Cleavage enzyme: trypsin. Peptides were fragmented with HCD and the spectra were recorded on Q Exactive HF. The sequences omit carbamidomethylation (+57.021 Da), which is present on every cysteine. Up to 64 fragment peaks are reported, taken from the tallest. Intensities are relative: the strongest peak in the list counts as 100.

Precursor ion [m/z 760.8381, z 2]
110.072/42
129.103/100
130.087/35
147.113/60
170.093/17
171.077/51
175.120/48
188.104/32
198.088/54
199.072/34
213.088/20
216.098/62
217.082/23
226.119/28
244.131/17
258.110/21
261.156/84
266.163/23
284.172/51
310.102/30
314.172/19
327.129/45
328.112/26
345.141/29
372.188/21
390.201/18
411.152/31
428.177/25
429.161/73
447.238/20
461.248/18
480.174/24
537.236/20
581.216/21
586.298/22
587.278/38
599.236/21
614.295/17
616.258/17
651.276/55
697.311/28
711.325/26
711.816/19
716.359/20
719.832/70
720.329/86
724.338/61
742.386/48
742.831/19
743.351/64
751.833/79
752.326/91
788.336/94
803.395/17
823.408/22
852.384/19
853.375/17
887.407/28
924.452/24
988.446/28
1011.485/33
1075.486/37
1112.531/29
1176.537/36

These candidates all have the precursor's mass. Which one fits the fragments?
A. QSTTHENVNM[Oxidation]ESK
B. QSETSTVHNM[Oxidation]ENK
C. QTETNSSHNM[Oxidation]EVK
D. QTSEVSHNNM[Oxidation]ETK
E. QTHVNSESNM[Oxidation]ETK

Best fit: B

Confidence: near certain, 99%
Peaks accounted for:
* 147.113 = y1
* 261.156 = y2
* 390.201 = y3
* 537.236 = y4
* 651.276 = y5
* 788.336 = y6
* 887.407 = y7
* 988.446 = y8
* 1075.486 = y9
* 1176.537 = y10
* 216.098 = b2
* 345.141 = b3
* 129.103 = y1-H2O
* 130.087 = y1-NH3
* 244.131 = y2-NH3
* 372.188 = y3-H2O
* 587.278 = y5-CH4SO
* 724.338 = y6-CH4SO
* 823.408 = y7-CH4SO
* 924.452 = y8-CH4SO
* 1011.485 = y9-CH4SO
* 1112.531 = y10-CH4SO
* 198.088 = b2-H2O
* 199.072 = b2-NH3
* 327.129 = b3-H2O
* 328.112 = b3-NH3
* 428.177 = b4-H2O
* 429.161 = b4-NH3
* 616.258 = b6-H2O
* 852.384 = b8-H2O
* 853.375 = b8-NH3
* 188.104 = a2
* 751.833 = parent-H2O^2
* 752.326 = parent-NH3^2
* 217.082 = int. SE
* 110.072 = imm H